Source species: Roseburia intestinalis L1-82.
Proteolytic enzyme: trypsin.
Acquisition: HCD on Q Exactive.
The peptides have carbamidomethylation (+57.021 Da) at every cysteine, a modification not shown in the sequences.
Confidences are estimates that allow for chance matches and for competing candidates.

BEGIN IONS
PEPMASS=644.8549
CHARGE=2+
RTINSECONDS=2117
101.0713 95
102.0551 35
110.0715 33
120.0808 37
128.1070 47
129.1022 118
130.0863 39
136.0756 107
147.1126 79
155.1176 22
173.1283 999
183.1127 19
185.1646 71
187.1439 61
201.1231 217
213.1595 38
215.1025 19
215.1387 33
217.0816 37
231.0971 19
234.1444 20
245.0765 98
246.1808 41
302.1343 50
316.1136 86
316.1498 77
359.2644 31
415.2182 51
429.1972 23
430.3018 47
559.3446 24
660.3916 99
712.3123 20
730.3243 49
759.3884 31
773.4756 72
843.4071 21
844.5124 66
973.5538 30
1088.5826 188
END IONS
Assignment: TVDEAITEALVK
Posterior probability: 0.99
Also possible: n/a
Mods: none
Formula: C56H97N13O21
Calculated mass: 1287.6922 Da
Explained intensity: 85%
Bond coverage: 10 of 11
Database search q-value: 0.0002
Source protein: RNA-binding protein KhpB (khpB, C7GCL1)
Location: 10-21
Neutral mass: 1287.695 Da
Order not shown by the fragments: T1-V2
Peak annotations: {"102.0551": "immonium E", "129.1022": "y_1-H2O", "130.0863": "y_1-NH3", "147.1126": "y_1", "173.1283": "a_2", "183.1127": "b_2-H2O", "185.1646": "internal LV-CO", "187.1439": "internal IT-CO", "201.1231": "b_2", "213.1595": "internal LV", "215.1025": "internal VD", "215.1387": "internal IT", "217.0816": "internal DE-CO", "231.0971": "internal TE", "245.0765": "internal DE", "246.1808": "y_2", "302.1343": "internal TEA", "316.1136": "internal DEA", "316.1498": "b_3", "359.2644": "y_3", "415.2182": "internal EAIT", "429.1972": "internal DEAI", "430.3018": "y_4", "559.3446": "y_5", "660.3916": "y_6", "773.4756": "y_7", "844.5124": "y_8", "973.5538": "y_9", "1088.5826": "y_10"}